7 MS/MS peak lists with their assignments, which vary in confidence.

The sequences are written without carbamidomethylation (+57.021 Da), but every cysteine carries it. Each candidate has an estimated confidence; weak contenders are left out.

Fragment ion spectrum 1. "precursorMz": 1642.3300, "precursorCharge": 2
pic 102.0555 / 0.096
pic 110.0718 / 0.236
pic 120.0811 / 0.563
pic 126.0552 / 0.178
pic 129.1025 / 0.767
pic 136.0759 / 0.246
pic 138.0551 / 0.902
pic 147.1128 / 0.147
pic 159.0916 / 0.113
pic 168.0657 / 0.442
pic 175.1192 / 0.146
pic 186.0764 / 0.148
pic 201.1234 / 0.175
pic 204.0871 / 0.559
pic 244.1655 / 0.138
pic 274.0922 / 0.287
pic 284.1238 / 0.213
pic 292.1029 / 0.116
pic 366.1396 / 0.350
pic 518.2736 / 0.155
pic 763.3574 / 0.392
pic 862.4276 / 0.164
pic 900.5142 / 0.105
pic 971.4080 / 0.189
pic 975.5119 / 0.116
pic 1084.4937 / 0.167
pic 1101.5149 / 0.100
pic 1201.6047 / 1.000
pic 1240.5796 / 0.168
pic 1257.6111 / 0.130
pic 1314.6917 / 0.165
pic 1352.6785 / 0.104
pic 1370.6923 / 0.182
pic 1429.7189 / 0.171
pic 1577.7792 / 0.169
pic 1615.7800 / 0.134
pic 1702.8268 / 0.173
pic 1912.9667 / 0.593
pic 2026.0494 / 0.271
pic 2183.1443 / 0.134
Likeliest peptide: QDSLSSQNQLGVLPLSWDIPELVNMGQWK picked at isotope +1 - fairly high, 90%
Formula: C146H228N38O46S
Share of listed intensity explained: 52%
Backbone bonds with an ion: 12 of 28
Protein's organism: Homo sapiens
Precursor neutral mass: 3282.645 Da (M+1 peak)
Interpreted peaks: 147.11 y_1; 518.27 y_4; 763.36 y_6; 862.43 y_7; 975.51 y_8; 1201.60 y_10; 1314.69 y_11; 1429.72 y_12; 1702.83 y_14; 1912.97 y_16; 2026.05 y_17; 1101.51 b_10; 1257.61 b_12; 1370.69 b_13; 129.10 y_1-H2O; 971.41 b_9-NH3; 1084.49 b_10-NH3; 1240.58 b_12-NH3; 1352.68 b_13-H2O; 201.12 internal-SL; 102.06 immonium E; 159.09 immonium W

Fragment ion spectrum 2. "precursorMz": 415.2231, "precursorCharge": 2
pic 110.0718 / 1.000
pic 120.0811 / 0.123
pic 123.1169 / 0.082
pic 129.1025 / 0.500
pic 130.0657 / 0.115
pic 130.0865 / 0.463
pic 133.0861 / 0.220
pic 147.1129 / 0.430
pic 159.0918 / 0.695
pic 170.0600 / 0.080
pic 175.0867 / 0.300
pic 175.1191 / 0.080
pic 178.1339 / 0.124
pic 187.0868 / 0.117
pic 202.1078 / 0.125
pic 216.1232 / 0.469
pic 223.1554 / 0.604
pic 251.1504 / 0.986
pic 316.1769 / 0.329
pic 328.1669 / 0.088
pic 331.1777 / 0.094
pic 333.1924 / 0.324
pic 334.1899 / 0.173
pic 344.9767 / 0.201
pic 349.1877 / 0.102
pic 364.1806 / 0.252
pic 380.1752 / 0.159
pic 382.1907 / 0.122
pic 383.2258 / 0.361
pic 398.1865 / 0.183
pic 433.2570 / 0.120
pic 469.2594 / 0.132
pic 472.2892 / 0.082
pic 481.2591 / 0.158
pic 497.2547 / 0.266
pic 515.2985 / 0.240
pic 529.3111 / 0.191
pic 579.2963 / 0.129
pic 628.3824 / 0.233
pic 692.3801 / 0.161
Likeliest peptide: HLM[Oxidation]VWK - high, 98%
Formula: C39H60N10O8S
Share of listed intensity explained: 67%
Backbone bonds with an ion: 5 of 5
Protein's organism: Homo sapiens
Precursor neutral mass: 828.432 Da
Interpreted peaks: 147.11 y_1; 333.19 y_2; 579.30 y_4; 692.38 y_5; 251.15 b_2; 398.19 b_3; 497.25 b_4; 129.10 y_1-H2O; 130.09 y_1-NH3; 515.30 y_4-CH4SO; 628.38 y_5-CH4SO; 334.19 b_3-CH4SO; 380.18 b_3-H2O; 433.26 b_4-CH4SO; 223.16 a_2; 469.26 a_4; 383.23 precursor-CH4SO²⁺; 110.07 immonium H; 159.09 immonium W

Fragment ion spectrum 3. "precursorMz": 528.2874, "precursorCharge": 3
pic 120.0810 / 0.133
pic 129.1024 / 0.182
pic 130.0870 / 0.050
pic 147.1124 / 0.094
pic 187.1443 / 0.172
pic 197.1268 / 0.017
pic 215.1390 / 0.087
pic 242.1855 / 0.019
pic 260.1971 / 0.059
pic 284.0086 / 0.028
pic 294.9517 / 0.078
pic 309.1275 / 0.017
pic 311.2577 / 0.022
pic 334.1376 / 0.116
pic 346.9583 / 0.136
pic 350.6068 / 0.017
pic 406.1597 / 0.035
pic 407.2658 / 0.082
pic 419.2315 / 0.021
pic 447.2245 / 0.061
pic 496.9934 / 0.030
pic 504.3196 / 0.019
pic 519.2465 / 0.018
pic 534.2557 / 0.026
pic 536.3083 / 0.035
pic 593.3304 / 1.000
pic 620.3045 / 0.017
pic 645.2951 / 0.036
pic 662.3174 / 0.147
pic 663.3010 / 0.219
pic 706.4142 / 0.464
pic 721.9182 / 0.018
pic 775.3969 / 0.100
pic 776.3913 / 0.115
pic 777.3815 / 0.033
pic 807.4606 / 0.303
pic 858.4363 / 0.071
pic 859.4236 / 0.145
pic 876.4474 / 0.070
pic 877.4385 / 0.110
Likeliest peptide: KQFEELTLGEFLK picked at isotope +1 - medium, 80%; else KQ[Deamidated]FEELTLGEFLK - very low, 10%
Either deamidation, or the instrument picked a heavier isotope.
Protein's organism: Homo sapiens
Precursor neutral mass: 1581.840 Da (M+1 peak)
Interpreted peaks (first sequence): 147.11 y_1; 260.20 y_2; 407.27 y_3; 536.31 y_4; 593.33 y_5; 706.41 y_6; 807.46 y_7; 662.32 b_5; 775.40 b_6; 876.45 b_7; 129.10 y_1-H2O; 130.09 y_1-NH3; 242.19 y_2-H2O; 120.08 b_2-H2O²⁺; 645.30 b_5-NH3; 858.44 b_7-H2O; 859.42 b_7-NH3; 187.14 internal-LT-CO; 197.13 internal-LT-H2O; 215.14 internal-LT; 334.14 internal-GEF; 406.16 internal-FEE; 447.22 internal-LGEF; 519.25 internal-FEEL

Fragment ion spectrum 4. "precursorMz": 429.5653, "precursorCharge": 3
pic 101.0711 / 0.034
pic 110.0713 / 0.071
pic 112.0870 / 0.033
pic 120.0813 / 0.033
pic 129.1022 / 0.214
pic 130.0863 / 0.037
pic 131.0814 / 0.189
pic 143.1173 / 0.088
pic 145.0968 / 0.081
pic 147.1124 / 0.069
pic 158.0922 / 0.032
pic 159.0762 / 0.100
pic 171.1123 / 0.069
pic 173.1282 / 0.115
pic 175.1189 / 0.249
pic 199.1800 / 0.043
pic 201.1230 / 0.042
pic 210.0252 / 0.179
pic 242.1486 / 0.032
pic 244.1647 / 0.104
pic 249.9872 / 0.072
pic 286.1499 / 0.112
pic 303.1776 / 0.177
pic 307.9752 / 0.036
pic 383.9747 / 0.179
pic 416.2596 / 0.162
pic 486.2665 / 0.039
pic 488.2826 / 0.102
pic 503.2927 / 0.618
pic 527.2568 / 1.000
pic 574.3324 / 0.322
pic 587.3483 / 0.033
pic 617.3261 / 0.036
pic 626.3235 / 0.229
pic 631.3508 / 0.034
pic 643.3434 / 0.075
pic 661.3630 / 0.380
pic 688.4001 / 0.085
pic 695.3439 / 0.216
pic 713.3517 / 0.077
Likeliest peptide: RPASN[Deamidated]VSASIQR - high, 99%
Formula: C52H91N19O19
Share of listed intensity explained: 72%
Backbone bonds with an ion: 7 of 11
Protein's organism: Homo sapiens
Precursor neutral mass: 1285.674 Da
Interpreted peaks: 175.12 y_1; 303.18 y_2; 416.26 y_3; 503.29 y_4; 574.33 y_5; 661.36 y_6; 527.26 b_5; 626.32 b_6; 713.35 b_7; 158.09 y_1-NH3; 286.15 y_2-NH3; 486.27 y_4-NH3; 695.34 b_7-H2O; 131.08 internal-AS-CO; 159.08 internal-AS; 173.13 internal-SI-CO; 201.12 internal-SI; 242.15 internal-IQ; 101.07 immonium Q; 112.09 immonium R-NH3

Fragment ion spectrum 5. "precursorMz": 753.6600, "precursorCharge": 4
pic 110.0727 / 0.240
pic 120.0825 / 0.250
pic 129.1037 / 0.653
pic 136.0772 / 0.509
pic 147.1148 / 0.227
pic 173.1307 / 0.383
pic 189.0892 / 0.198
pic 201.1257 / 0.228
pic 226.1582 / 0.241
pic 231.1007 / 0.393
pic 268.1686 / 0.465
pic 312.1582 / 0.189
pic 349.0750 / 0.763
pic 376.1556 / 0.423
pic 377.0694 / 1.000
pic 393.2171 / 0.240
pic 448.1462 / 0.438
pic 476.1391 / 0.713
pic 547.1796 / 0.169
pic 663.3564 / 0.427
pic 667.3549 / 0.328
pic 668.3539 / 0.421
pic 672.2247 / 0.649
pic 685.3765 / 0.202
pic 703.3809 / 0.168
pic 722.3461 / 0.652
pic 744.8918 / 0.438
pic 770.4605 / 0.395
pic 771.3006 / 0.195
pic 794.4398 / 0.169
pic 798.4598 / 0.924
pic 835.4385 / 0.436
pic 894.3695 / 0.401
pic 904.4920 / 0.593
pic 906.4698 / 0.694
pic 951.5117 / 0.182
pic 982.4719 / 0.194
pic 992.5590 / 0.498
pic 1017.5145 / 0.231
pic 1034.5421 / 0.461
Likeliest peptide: TSPKPAVVETVTTAKPQQIQALMDEVTK picked at isotope +1 - low, 45%; else TSPKPAVVETVTTAKPQQ[Deamidated]IQALMDEVTK - very low, 10%; else TSPKPAVVETVTTAKPQ[Deamidated]QIQALMDEVTK - very low, 10%
Precursor neutral mass: 3010.611 Da (M+1 peak)
Interpreted peaks (first sequence): 147.11 y_1; 722.35 y_6; 835.44 y_7; 906.47 y_8; 1034.54 y_9; 951.51 y_17²⁺; 189.09 b_2; 129.10 y_1-H2O; 1017.51 y_9-NH3; 992.56 b_10-H2O

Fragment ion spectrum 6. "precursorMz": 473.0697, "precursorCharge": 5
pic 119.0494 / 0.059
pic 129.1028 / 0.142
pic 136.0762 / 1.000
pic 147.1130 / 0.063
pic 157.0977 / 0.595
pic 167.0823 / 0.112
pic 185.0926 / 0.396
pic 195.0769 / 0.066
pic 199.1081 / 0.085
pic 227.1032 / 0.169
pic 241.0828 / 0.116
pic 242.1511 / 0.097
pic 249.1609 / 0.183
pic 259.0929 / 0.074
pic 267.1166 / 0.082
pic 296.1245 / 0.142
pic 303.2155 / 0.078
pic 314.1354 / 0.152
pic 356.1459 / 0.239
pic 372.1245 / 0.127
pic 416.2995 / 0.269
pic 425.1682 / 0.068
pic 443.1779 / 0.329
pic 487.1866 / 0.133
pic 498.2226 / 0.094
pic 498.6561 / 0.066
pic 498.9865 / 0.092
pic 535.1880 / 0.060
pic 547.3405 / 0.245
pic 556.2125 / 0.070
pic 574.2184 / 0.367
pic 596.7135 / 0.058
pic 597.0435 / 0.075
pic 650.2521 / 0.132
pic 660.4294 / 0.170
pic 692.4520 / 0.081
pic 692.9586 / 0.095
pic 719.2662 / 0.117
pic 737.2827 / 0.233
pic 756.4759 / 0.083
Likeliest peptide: SPEEMYIQQKVRVLLMLRK - high, 98%
Formula: C105H181N29O28S2
Share of listed intensity explained: 87%
Backbone bonds with an ion: 11 of 18
Protein's organism: Homo sapiens
Precursor neutral mass: 2360.312 Da
Interpreted peaks: 147.11 y_1; 303.22 y_2; 416.30 y_3; 547.34 y_4; 660.43 y_5; 692.45 y_11²⁺; 596.71 y_14³⁺; 185.09 b_2; 314.14 b_3; 443.18 b_4; 574.22 b_5; 737.28 b_6; 129.10 y_1-H2O; 167.08 b_2-H2O; 296.12 b_3-H2O; 425.17 b_4-H2O; 556.21 b_5-H2O; 719.27 b_6-H2O; 157.10 a_2; 199.11 internal-PE-CO; 227.10 internal-PE; 241.08 internal-EE-H2O; 242.15 internal-IQ; 259.09 internal-EE; 356.15 internal-PEE; 487.19 internal-PEEM; 650.25 internal-PEEMY; 136.08 immonium Y; 597.04 y_14³⁺ M+1; 692.96 y_11²⁺ M+1

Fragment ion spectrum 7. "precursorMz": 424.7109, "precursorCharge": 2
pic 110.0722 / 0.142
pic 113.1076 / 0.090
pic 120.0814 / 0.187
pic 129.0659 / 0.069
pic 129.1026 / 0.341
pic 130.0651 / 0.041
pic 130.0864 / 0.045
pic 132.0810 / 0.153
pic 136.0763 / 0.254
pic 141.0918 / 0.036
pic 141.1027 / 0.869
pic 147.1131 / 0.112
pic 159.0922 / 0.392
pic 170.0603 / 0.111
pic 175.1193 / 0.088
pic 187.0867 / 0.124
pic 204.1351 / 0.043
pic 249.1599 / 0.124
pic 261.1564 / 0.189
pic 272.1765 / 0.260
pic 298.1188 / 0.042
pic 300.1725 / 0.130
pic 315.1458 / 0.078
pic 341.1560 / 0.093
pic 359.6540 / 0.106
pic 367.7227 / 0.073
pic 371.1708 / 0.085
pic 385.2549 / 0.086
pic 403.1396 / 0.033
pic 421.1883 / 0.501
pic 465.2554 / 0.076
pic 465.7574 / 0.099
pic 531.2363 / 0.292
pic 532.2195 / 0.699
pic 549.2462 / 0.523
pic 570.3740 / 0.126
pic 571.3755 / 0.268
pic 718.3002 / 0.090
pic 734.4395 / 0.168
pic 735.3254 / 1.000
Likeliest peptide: IWQCGGK - high, 99%
Formula: C37H57N11O10S
Share of listed intensity explained: 55%
Backbone bonds with an ion: 6 of 6
Protein's organism: Homo sapiens
Precursor neutral mass: 847.407 Da
Interpreted peaks: 147.11 y_1; 204.14 y_2; 261.16 y_3; 421.19 y_4; 549.25 y_5; 735.33 y_6; 300.17 b_2; 129.10 y_1-H2O; 130.09 y_1-NH3; 532.22 y_5-NH3; 718.30 y_6-NH3; 359.65 y_6-NH3²⁺; 272.18 a_2; 315.15 internal-WQ; 403.14 internal-QCGG; 159.09 immonium W

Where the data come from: Sample source (organism): Homo sapiens. Cleaved with trypsin. The experiment used HCD for fragmentation.